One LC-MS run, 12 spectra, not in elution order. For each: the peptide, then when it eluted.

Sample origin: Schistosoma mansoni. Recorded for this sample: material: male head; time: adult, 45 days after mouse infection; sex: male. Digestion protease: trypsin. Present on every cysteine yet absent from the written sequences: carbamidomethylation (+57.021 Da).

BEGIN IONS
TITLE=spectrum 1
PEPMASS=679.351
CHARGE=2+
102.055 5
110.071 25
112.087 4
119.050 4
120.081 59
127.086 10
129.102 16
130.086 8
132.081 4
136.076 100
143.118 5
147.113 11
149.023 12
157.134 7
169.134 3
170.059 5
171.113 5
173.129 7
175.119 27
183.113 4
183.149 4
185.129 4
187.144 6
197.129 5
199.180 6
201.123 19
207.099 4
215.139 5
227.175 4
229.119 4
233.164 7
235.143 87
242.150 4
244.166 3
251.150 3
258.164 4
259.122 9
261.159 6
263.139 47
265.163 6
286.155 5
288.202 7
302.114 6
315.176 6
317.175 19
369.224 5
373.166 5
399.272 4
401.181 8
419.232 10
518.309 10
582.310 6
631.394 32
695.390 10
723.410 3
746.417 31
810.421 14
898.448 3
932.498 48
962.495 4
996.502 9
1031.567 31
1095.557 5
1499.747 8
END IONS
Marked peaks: 175.119 [y1 +R], 288.202 [y2 +L], 582.310 [y4 +FM(+15.99)], 695.390 [y5 +I], 810.421 [y6 +D], 996.502 [y7 +W], 1095.557 [y8 +V], 263.139 [b2 +YV], 518.309 [y4-CH4SO], 631.394 [y5-CH4SO], 746.417 [y6-CH4SO], 932.498 [y7-CH4SO], 1031.567 [y8-CH4SO], 235.143 [a2], 201.123 [int(DI-CO)], 229.119 [int(DI)], 233.164 [int(IF-CO)], 261.159 [int(IF)], 286.155 [int(VW)], 302.114 [int(WD)], 401.181 [int(VWD)], 112.087 [imm R-NH3], 120.081 [imm F], 136.076 [imm Y]
Sequences that fit:
- YVVWDIFM(+15.99)LR - 99%
tR = 183.7 min

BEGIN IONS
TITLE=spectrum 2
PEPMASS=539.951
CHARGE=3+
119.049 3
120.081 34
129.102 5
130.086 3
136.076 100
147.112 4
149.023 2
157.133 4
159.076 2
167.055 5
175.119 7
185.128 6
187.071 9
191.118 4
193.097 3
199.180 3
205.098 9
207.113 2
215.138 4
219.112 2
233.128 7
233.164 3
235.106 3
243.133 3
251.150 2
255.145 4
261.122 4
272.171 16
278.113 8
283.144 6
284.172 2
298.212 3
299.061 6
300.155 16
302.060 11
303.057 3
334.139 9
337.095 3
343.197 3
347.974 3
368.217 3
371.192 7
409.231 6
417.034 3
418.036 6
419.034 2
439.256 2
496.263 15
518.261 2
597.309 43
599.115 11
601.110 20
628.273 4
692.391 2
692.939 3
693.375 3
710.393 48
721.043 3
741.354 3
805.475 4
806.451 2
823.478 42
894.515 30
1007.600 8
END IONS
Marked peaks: 175.119 [y1 +R], 272.171 [y2 +P], 409.231 [y3 +H], 496.263 [y4 +S], 597.309 [y5 +T], 710.393 [y6 +L], 823.478 [y7 +L], 894.515 [y8 +A], 1007.600 [y9 +L], 278.113 [b3 +GGY], 255.145 [y2-NH3], 805.475 [y7-H2O], 806.451 [y7-NH3], 157.133 [int(LA-CO)], 159.076 [int(GE-CO)], 185.128 [int(LA)], 187.071 [int(GE)], 205.098 [int(FG)], 215.138 [int(LT)], 243.133 [int(EL)], 298.212 [int(LAL)], 300.155 [int(GEL)], 334.139 [int(FGE)], 371.192 [int(GELA)], 120.081 [imm F], 136.076 [imm Y]
Sequences that fit:
- GGYFGELALLTSHPR - 99%
tR = 131.0 min

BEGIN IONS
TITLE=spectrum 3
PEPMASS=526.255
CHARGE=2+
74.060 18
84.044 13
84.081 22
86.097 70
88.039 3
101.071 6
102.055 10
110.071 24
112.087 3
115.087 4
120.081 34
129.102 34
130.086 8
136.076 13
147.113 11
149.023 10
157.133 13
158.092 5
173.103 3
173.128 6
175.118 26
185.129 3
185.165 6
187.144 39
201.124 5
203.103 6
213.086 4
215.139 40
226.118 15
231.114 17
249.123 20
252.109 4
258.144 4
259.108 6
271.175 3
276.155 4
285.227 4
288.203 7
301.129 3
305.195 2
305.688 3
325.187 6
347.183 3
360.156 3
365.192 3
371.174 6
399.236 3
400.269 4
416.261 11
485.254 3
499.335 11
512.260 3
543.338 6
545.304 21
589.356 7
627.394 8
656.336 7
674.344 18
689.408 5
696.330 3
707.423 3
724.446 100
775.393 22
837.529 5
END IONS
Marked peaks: 175.118 [y1 +R], 288.203 [y2 +L], 416.261 [y3 +Q], 545.304 [y4 +E], 674.344 [y5 +E], 775.393 [y6 +T], 158.092 [y1-NH3], 271.175 [y2-NH3], 399.236 [y3-NH3], 656.336 [y5-H2O], 259.108 [b2-H2O], 360.156 [b3-H2O], 102.055 [a1], 249.123 [a2], 74.060 [imm T], 84.044 [imm E-H2O], 86.097 [imm L/I], 101.071 [imm Q], 112.087 [imm R-NH3], 120.081 [imm F]
Sequences that fit:
- EFTEEQLR - 99%
Probable second peptide in the scan: TLIPQVKPR (2+, m/z 526.33): 215.139 [b2], 400.269 [y3], 499.335 [y4], 627.394 [y5], 724.446 [y6], 837.529 [y7]
tR = 42.6 min

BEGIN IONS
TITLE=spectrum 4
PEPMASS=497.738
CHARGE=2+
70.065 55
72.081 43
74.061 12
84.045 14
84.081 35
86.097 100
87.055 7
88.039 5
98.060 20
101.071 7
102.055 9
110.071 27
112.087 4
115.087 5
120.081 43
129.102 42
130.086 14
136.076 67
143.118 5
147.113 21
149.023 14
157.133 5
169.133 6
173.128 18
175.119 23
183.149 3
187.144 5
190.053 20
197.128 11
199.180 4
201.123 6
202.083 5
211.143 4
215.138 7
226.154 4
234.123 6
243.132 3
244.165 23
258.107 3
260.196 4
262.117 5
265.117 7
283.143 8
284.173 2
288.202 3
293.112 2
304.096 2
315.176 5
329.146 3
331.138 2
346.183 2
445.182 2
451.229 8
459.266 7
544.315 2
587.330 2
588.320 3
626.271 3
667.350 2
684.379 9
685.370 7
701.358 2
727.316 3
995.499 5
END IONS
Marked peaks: 147.113 [y1 +K], 244.165 [y2 +P], 190.053 [b1 +(+42.01)-M(+15.99)], 304.096 [b2 +N], 129.102 [y1-H2O], 130.086 [y1-NH3], 226.154 [y2-H2O], 70.065 [imm P], 72.081 [imm V], 84.081 [imm K-NH3], 87.055 [imm N], 120.081 [imm F]
Sequences that fit:
- (+42.01)-M(+15.99)NFSNVPK - 99%
tR = 57.2 min

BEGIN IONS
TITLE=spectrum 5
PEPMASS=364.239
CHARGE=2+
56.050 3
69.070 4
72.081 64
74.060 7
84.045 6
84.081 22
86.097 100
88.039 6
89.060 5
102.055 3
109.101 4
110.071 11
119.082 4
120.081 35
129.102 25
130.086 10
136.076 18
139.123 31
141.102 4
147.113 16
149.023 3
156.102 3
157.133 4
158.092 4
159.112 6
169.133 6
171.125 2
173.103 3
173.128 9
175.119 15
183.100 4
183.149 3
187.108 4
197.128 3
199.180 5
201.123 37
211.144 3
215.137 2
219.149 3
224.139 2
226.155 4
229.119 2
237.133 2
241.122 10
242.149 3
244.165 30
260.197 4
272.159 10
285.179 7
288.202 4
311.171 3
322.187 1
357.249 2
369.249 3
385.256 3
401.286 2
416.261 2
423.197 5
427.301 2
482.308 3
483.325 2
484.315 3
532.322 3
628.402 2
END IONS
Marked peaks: 147.113 [y1 +K], 244.165 [y2 +P], 357.249 [y3 +I], 628.402 [y6 +SLA], 187.108 [b2 +VS], 484.315 [b5 +LAI], 129.102 [y1-H2O], 130.086 [y1-NH3], 226.155 [y2-H2O], 159.112 [a2], 272.159 [int(SLA)], 72.081 [imm V], 84.081 [imm K-NH3], 86.097 [imm L/I]
Sequences that fit:
- VSLAIPK - 99%
tR = 54.3 min

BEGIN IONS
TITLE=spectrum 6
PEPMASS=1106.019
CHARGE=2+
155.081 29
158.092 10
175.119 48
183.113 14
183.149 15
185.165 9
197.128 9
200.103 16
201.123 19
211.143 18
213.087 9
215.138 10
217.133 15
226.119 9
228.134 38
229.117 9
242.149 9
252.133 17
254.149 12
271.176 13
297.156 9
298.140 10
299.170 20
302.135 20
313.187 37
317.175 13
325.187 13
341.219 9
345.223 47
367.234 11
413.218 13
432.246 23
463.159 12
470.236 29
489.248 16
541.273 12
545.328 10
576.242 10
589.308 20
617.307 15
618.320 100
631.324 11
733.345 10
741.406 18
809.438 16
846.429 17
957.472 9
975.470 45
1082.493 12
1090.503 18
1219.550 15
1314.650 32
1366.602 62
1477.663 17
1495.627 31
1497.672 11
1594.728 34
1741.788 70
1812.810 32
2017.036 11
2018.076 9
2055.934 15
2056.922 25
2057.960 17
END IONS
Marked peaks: 175.119 [y1 +R], 345.223 [y3 +AV], 618.320 [y6 +ASD], 733.345 [y7 +D], 846.429 [y8 +L], 975.470 [y9 +E], 1090.503 [y10 +D], 1219.550 [y11 +E], 1366.602 [y12 +F], 1495.627 [y13 +E], 1594.728 [y14 +V], 1741.788 [y15 +F], 1812.810 [y16 +A], 2056.922 [y18 +PF], 155.081 [b2 +GP], 252.133 [b3 +P], 470.236 [b5 +FA], 617.307 [b6 +F], 158.092 [y1-NH3], 957.472 [y9-H2O], 1477.663 [y13-H2O], 589.308 [a6], 201.123 [int(VE-CO)], 229.117 [int(VE)], 413.218 [int(PPFA)]
Sequences that fit:
- GPPFAFVEFEDELDASDAVR - 99%
tR = 189.6 min

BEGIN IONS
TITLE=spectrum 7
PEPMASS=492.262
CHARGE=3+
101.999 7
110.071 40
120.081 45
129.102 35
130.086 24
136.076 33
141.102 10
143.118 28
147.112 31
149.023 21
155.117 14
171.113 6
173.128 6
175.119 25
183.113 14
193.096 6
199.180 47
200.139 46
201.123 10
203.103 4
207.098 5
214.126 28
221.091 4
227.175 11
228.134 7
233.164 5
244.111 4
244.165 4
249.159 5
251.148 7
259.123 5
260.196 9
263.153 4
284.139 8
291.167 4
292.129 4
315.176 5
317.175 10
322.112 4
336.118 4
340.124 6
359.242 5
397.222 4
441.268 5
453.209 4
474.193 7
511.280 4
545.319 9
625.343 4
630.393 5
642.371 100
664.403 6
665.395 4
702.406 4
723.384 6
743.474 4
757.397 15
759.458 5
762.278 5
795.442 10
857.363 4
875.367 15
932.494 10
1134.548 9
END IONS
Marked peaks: 147.112 [y1 +K], 260.196 [y2 +L], 664.403 [y6], 795.442 [y7 +M], 932.494 [y8 +H], 1134.548 [y10 +SD], 228.134 [b2 +NI], 129.102 [y1-H2O], 130.086 [y1-NH3], 200.139 [a2], 292.129 [int(SGF)], 322.112 [int(SDH-H2O)], 340.124 [int(SDH)], 453.209 [int(ISDH)], 110.071 [imm H], 120.081 [imm F]
Sequences that fit:
- NIISDHMSGFLLK - 99%
tR = 127.7 min

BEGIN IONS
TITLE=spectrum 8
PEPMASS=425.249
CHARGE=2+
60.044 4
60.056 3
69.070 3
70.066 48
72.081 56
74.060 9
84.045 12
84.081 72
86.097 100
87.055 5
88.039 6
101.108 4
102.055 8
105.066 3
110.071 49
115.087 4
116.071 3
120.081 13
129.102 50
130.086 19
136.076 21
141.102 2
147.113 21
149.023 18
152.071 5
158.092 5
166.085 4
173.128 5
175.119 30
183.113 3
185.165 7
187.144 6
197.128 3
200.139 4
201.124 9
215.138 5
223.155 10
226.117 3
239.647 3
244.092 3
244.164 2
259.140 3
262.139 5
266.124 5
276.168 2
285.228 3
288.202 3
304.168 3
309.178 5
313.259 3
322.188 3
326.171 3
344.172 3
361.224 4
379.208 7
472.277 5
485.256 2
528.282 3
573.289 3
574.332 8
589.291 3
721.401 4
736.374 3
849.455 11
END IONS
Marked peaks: 175.119 [y1 +R], 721.401 [y6], 276.168 [b2 +KF], 574.332 [b5 +NAI], 158.092 [y1-NH3], 259.140 [b2-NH3], 101.108 [a1], 74.060 [imm T], 84.081 [imm K-NH3], 86.097 [imm L/I], 87.055 [imm N], 120.081 [imm F]
Sequences that fit:
- KFNAITR - 98%
tR = 17.1 min

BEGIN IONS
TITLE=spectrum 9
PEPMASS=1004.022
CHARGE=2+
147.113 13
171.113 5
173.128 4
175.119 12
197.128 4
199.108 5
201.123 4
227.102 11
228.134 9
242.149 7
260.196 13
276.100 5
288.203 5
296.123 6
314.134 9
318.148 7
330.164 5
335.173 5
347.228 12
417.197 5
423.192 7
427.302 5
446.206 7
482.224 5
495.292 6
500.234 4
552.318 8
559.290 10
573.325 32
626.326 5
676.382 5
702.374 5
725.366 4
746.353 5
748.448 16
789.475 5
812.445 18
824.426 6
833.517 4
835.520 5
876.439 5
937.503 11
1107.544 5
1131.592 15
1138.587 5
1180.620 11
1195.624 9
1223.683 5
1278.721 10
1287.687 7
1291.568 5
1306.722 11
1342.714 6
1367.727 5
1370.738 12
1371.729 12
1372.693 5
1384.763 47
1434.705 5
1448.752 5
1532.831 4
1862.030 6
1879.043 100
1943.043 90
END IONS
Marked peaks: 147.113 [y1 +K], 260.196 [y2 +L], 347.228 [y3 +S], 573.325 [y5 +PE], 1448.752 [y13], 171.113 [b2 +VA], 318.148 [b3 +M(+15.99)], 446.206 [b4 +Q], 559.290 [b5 +L], 812.445 [b7 +PR], 1287.687 [b12], 937.503 [y9-CH4SO], 1384.763 [y13-CH4SO], 495.292 [b5-CH4SO], 748.448 [b7-CH4SO], 1223.683 [b12-CH4SO], 296.123 [int(PES-H2O)], 314.134 [int(PES)], 330.164 [int(ESL)]
Sequences that fit:
- VAM(+15.99)QLPRPPPPSM(+15.99)PESLK - 99%
tR = 70.1 min

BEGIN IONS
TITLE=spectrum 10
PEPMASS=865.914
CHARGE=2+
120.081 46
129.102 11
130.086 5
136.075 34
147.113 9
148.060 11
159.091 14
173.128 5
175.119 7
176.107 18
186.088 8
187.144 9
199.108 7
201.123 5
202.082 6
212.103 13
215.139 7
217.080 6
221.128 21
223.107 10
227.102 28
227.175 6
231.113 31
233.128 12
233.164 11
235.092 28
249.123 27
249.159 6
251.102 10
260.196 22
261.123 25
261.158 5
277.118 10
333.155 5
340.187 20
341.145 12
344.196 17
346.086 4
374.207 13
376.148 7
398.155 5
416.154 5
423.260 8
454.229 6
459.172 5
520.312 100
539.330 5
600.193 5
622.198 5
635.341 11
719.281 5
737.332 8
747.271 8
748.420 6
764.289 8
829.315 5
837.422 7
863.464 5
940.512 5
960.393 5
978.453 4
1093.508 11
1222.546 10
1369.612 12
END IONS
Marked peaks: 147.113 [y1 +K], 260.196 [y2 +L], 423.260 [y3 +Y], 520.312 [y4 +P], 635.341 [y5 +D], 748.420 [y6 +I], 1093.508 [y9 +DDD], 1222.546 [y10 +E], 1369.612 [y11 +F], 249.123 [b2 +FT], 129.102 [y1-H2O], 130.086 [y1-NH3], 231.113 [b2-H2O], 344.196 [b3-H2O], 221.128 [a2], 187.144 [int(TI-CO)], 215.139 [int(TI)], 233.128 [int(PY-CO)], 233.164 [int(IF-CO)], 261.123 [int(PY)], 261.158 [int(IF)], 277.118 [int(FE)], 346.086 [int(DDD)], 374.207 [int(PYL)], 376.148 [int(DPY)], 459.172 [int(DDDI)], 120.081 [imm F], 136.075 [imm Y]
Sequences that fit:
- FTIFEDDDIDPYLK - 99%
tR = 164.5 min

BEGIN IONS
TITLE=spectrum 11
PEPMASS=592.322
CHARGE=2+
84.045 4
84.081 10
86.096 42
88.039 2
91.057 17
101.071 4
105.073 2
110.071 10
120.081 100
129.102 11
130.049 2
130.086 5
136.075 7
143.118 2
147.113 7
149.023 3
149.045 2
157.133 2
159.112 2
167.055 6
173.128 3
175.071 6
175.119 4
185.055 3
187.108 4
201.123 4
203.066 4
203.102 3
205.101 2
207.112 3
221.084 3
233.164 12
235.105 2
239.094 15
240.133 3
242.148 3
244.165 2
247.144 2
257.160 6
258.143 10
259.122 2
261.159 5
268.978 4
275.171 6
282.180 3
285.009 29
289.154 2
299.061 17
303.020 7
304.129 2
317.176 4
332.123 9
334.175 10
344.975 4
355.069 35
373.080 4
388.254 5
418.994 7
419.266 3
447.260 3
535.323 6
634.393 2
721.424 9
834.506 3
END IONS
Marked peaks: 147.113 [y1 +K], 275.171 [y2 +Q], 388.254 [y3 +I], 535.323 [y4 +F], 634.393 [y5 +V], 721.424 [y6 +S], 834.506 [y7 +L], 203.066 [b2 +DS], 129.102 [y1-H2O], 130.086 [y1-NH3], 257.160 [y2-H2O], 258.143 [y2-NH3], 185.055 [b2-H2O], 332.123 [b3-H2O], 88.039 [a1], 175.071 [a2], 159.112 [int(SV-CO)], 173.128 [int(LS-CO)], 187.108 [int(SV)], 201.123 [int(LS)], 207.112 [int(SF-CO)], 233.164 [int(FL-CO)], 235.105 [int(SF)], 242.148 [int(IQ)], 247.144 [int(VF)], 261.159 [int(FL)], 334.175 [int(SVF)], 447.260 [int(FLSV)], 84.045 [imm Q-NH3], 84.081 [imm K-NH3], 86.096 [imm L/I], 101.071 [imm Q], 120.081 [imm F]
Sequences that fit:
- DSFLSVFIQK - 99%
tR = 155.3 min

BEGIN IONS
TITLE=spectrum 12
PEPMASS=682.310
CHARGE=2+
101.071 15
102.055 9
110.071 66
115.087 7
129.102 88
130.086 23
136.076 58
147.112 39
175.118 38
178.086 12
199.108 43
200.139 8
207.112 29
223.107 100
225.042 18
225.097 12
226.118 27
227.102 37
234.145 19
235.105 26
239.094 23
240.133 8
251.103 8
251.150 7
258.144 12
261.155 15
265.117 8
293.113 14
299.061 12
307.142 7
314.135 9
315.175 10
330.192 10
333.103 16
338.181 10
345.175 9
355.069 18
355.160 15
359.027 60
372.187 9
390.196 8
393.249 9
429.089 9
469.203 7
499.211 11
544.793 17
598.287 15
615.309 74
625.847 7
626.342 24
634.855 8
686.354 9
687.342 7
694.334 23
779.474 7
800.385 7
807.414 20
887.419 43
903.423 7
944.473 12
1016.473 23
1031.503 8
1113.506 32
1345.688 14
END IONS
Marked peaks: 147.112 [y1 +K], 261.155 [y2 +N], 390.196 [y3 +E], 615.309 [y5 +PQ], 686.354 [y6 +A], 800.385 [y7 +N], 887.419 [y8 +S], 1016.473 [y9 +E], 1113.506 [y10 +P], 251.103 [b2 +SY], 129.102 [y1-H2O], 130.086 [y1-NH3], 372.187 [y3-H2O], 598.287 [y5-NH3], 223.107 [a2], 314.135 [int(PES)], 355.160 [int(PQE)], 469.203 [int(PQEN)], 499.211 [int(PESNA)], 101.071 [imm Q], 102.055 [imm E], 136.076 [imm Y]
Sequences that fit:
- SYPESNAPQENK - 99%
Probable second peptide in the scan: AYVSHLSSSAQSK (2+, m/z 682.84): 234.145 [y2], 694.334 [y7], 807.414 [y8], 944.473 [y9], 1031.503 [y10]
tR = 18.5 min